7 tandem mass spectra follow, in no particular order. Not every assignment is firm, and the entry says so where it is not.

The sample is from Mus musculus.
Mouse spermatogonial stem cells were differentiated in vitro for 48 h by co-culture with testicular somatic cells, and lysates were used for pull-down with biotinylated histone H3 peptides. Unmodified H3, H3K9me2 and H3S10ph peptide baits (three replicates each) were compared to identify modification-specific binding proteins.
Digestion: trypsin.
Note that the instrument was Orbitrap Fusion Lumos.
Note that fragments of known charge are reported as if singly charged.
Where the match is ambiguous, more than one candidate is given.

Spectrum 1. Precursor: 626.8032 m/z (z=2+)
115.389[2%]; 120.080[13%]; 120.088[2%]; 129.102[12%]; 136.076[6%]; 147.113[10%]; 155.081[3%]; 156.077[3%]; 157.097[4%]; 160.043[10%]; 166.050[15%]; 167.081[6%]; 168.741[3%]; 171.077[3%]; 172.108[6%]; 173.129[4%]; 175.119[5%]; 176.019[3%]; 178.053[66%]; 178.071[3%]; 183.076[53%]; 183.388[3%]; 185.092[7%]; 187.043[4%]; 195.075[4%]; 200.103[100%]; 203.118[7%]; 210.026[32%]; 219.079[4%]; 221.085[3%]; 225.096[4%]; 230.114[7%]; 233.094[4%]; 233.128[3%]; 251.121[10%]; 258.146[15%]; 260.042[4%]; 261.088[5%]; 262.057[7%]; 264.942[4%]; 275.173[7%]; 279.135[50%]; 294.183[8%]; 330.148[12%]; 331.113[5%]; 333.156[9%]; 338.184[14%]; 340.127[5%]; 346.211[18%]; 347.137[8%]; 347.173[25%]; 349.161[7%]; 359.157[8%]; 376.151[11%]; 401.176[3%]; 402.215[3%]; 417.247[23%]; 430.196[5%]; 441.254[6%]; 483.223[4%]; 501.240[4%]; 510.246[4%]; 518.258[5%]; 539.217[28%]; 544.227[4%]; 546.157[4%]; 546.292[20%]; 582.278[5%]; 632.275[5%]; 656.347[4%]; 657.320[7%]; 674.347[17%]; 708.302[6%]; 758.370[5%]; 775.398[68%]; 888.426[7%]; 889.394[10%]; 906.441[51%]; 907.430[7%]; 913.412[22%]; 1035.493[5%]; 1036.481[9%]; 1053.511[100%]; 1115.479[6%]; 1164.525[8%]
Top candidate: AQFMTQEAAQK (firm, 99%)
Matched peaks:
m/z 147.113: y1
m/z 275.173: y2
m/z 346.211: y3
m/z 417.247: y4
m/z 546.292: y5
m/z 674.347: y6
m/z 775.398: y7
m/z 906.441: y8
m/z 1053.511: y9
m/z 200.103: b2
m/z 347.173: b3
m/z 129.102: y1-H2O
m/z 258.146: y2-NH3
m/z 656.347: y6-H2O
m/z 657.320: y6-NH3
m/z 758.370: y7-NH3
m/z 888.426: y8-H2O
m/z 1035.493: y9-H2O
m/z 1036.481: y9-NH3
m/z 518.258: y9-H2O(2+)
m/z 582.278: y10-H2O(2+)
m/z 183.076: b2-NH3
m/z 330.148: b3-NH3
m/z 889.394: b8-H2O
m/z 172.108: a2
m/z 230.114: internal TQ
m/z 359.157: internal TQE
m/z 430.196: internal TQEA
m/z 120.080: Imm-F

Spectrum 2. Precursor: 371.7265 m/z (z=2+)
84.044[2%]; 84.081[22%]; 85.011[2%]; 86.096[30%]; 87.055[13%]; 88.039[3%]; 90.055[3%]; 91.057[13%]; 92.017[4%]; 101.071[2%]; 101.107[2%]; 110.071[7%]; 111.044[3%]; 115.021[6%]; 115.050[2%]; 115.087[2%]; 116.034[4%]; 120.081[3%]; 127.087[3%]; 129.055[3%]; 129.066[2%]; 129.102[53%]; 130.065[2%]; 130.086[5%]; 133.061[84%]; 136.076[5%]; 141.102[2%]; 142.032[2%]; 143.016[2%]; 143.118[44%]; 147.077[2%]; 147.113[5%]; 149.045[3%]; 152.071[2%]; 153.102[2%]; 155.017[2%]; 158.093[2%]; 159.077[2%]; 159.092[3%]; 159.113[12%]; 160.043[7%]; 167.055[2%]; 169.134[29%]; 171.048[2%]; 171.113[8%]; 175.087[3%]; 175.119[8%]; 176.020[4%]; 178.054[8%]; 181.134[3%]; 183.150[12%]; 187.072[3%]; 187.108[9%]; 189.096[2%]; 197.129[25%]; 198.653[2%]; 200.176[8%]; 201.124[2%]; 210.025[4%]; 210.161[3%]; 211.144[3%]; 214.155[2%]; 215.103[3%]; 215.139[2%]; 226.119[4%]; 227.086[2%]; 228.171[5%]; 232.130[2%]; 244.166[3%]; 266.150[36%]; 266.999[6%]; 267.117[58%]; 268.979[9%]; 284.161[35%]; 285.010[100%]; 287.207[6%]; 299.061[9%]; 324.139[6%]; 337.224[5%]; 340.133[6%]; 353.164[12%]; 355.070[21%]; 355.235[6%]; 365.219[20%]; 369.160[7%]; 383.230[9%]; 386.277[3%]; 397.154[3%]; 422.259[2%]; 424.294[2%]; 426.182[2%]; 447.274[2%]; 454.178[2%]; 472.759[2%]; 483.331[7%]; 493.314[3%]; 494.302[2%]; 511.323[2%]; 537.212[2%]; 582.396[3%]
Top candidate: unknown

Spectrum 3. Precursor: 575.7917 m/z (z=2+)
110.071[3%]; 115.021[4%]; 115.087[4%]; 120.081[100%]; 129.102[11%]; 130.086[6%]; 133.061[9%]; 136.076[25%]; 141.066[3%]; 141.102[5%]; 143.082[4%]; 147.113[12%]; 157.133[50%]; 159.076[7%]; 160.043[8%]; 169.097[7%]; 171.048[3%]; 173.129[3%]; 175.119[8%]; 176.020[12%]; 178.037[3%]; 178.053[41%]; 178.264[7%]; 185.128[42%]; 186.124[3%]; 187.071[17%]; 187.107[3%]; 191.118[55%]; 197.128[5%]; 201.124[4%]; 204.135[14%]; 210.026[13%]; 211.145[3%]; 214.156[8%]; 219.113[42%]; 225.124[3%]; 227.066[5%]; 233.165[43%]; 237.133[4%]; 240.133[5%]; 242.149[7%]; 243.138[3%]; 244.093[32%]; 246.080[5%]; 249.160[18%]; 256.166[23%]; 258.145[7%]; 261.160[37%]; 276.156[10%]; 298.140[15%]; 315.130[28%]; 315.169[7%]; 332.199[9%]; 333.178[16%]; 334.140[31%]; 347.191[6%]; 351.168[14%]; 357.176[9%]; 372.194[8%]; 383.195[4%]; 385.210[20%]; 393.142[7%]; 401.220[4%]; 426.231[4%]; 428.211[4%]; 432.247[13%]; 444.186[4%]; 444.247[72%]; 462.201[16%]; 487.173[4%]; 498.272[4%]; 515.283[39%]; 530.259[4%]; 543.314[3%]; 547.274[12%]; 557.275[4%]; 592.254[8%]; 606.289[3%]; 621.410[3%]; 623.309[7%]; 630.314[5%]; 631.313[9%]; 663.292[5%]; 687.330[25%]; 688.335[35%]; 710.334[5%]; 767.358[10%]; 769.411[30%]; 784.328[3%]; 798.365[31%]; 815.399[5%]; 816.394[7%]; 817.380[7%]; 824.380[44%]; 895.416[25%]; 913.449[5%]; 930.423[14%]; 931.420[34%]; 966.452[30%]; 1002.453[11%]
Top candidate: ALAAGGYDVE[Carbamidomethyl]K (fair, 70%) or something unlisted (speculative, 30%)
Matched peaks:
m/z 147.113: y1
m/z 333.178: y2
m/z 432.247: y3
m/z 547.274: y4
m/z 710.334: y5
m/z 767.358: y6
m/z 824.380: y7
m/z 895.416: y8
m/z 966.452: y9
m/z 185.128: b2
m/z 256.166: b3
m/z 129.102: y1-H2O
m/z 130.086: y1-NH3
m/z 315.169: y2-H2O
m/z 157.133: a2
m/z 393.142: internal GGYD
m/z 136.076: Imm-Y

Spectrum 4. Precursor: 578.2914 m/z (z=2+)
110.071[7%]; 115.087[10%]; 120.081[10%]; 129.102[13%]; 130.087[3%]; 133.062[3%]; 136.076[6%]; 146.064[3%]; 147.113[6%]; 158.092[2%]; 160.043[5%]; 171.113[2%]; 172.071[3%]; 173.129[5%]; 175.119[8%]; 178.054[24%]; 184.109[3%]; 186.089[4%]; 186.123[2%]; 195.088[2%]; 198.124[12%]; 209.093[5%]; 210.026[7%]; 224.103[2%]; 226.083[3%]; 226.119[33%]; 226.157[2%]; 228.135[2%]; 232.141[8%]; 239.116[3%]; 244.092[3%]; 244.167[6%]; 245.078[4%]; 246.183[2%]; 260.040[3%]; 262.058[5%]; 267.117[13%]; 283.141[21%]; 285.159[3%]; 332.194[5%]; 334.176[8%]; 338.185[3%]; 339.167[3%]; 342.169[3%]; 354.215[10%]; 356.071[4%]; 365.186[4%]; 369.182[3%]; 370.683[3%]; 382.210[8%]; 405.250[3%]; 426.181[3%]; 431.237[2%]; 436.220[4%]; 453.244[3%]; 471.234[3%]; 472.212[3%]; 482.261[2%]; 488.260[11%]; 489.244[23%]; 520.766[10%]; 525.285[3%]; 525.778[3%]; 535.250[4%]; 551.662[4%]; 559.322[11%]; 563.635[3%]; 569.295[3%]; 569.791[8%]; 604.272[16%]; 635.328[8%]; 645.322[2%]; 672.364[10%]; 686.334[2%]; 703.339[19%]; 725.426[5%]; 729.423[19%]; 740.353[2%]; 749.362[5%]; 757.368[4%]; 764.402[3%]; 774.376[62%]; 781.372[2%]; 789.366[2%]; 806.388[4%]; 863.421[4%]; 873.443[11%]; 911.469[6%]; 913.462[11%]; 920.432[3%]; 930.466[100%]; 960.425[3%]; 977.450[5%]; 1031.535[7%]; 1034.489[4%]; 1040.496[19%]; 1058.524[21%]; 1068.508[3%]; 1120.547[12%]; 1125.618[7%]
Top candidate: PQGVAVDQEGR (firm, 99%)
Matched peaks:
m/z 175.119: y1
m/z 232.141: y2
m/z 489.244: y4
m/z 604.272: y5
m/z 703.339: y6
m/z 774.376: y7
m/z 873.443: y8
m/z 930.466: y9
m/z 1058.524: y10
m/z 226.119: b2
m/z 283.141: b3
m/z 382.210: b4
m/z 453.244: b5
m/z 158.092: y1-NH3
m/z 471.234: y4-H2O
m/z 472.212: y4-NH3
m/z 520.766: y10-H2O(2+)
m/z 209.093: b2-NH3
m/z 365.186: b4-NH3
m/z 436.220: b5-NH3
m/z 198.124: a2
m/z 354.215: a4
m/z 171.113: internal VA
m/z 186.089: internal QG
m/z 228.135: internal GVA
m/z 244.092: internal DQ
m/z 285.159: internal QGV

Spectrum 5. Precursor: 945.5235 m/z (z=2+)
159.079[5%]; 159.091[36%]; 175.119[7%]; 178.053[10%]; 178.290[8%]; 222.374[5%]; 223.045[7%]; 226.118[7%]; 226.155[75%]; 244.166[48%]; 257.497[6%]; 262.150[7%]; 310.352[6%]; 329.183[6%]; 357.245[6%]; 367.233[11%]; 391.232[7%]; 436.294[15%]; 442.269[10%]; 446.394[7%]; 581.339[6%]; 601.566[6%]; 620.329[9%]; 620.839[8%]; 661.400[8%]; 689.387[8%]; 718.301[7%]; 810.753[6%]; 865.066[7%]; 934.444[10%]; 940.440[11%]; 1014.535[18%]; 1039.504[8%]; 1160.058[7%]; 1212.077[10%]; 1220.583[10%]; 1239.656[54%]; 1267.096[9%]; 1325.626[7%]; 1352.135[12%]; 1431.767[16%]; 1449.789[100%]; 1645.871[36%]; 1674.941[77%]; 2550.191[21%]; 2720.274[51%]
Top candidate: DVPKPLPQPIDSSSALPK selected as M+1 (good, 90%)
Matched peaks:
m/z 244.166: y2
m/z 357.245: y3
m/z 689.387: y7
m/z 1014.535: y10
m/z 1239.656: y12
m/z 620.329: y12(2+)
m/z 1449.789: y14
m/z 1674.941: y16
m/z 1645.871: b16
m/z 226.155: y2-H2O
m/z 1431.767: y14-H2O
m/z 226.118: internal PQ
m/z 661.400: internal PKPLPQ

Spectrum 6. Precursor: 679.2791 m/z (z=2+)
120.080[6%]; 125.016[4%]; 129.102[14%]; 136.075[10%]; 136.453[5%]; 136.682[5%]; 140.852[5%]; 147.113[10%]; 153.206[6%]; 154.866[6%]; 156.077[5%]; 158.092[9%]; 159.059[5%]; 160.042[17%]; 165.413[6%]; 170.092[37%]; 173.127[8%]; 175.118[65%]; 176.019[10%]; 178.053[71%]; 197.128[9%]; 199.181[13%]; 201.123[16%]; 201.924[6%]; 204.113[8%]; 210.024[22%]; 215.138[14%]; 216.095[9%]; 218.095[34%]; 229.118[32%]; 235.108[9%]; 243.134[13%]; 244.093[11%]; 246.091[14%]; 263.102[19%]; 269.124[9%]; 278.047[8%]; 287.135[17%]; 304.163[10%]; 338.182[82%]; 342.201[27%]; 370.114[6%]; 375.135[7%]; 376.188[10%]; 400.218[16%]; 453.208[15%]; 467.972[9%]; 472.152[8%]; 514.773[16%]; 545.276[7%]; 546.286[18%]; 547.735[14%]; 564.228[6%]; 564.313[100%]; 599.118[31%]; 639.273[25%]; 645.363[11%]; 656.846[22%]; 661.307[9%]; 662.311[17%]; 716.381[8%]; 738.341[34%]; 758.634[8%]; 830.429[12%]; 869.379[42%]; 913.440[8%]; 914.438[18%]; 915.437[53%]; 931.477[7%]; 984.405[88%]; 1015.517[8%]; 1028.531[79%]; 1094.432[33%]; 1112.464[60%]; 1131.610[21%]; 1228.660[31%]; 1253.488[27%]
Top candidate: NMQDMVE[Carbamidomethyl]DYR (fair, 75%) or something unlisted (speculative, 25%)
Matched peaks:
m/z 175.118: y1
m/z 338.182: y2
m/z 453.208: y3
m/z 639.273: y4
m/z 738.341: y5
m/z 869.379: y6
m/z 984.405: y7
m/z 1112.464: y8
m/z 246.091: b2
m/z 158.092: y1-NH3
m/z 547.735: y8-H2O(2+)
m/z 472.152: b4-NH3
m/z 218.095: a2
m/z 375.135: internal MQD
m/z 564.228: internal VE[Carbamidomethyl]DY
m/z 136.075: Imm-Y

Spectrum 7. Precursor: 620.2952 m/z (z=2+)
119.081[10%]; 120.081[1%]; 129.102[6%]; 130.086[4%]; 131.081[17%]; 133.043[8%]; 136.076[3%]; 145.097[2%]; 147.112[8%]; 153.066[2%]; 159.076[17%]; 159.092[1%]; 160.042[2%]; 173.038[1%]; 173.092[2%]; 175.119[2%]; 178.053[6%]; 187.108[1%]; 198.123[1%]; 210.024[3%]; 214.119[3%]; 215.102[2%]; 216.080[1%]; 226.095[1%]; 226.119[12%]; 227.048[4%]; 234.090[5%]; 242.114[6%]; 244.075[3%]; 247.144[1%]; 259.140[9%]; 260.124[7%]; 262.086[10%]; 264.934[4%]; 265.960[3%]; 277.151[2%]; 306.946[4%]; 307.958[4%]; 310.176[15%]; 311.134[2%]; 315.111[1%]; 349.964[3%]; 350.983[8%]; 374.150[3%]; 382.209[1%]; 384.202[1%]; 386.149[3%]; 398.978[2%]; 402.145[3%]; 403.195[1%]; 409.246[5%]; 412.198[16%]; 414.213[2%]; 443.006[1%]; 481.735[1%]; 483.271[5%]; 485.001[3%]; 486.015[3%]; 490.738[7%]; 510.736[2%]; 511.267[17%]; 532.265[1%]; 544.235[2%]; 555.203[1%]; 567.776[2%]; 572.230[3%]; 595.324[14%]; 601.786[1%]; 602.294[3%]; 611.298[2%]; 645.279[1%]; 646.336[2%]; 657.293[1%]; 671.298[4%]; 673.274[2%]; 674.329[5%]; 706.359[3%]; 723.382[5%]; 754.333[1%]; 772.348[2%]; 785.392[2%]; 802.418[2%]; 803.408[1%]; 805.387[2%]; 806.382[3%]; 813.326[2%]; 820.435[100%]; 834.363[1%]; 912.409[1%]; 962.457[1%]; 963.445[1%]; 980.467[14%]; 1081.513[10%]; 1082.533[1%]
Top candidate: SATC[Carbamidomethyl]PQWVYK (firm, 99%)
Matched peaks:
m/z 147.112: y1
m/z 310.176: y2
m/z 409.246: y3
m/z 595.324: y4
m/z 723.382: y5
m/z 820.435: y6
m/z 980.467: y7
m/z 490.738: y7(2+)
m/z 1081.513: y8
m/z 159.076: b2
m/z 260.124: b3
m/z 129.102: y1-H2O
m/z 130.086: y1-NH3
m/z 706.359: y5-NH3
m/z 803.408: y6-NH3
m/z 963.445: y7-NH3
m/z 567.776: y9-H2O(2+)
m/z 242.114: b3-H2O
m/z 402.145: b4-H2O
m/z 912.409: b8-H2O
m/z 131.081: a2
m/z 145.097: internal AT-CO
m/z 173.092: internal AT
m/z 198.123: internal PQ-CO
m/z 226.119: internal PQ
m/z 234.090: internal TC[Carbamidomethyl]-CO
m/z 244.075: internal TC[Carbamidomethyl]-H2O
m/z 262.086: internal TC[Carbamidomethyl]
m/z 386.149: internal C[Carbamidomethyl]PQ
m/z 412.198: internal PQW
m/z 414.213: internal QWV
m/z 511.267: internal PQWV
m/z 572.230: internal C[Carbamidomethyl]PQW
m/z 674.329: internal PQWVY
m/z 133.043: Imm-C(cam)
m/z 136.076: Imm-Y
m/z 159.092: Imm-W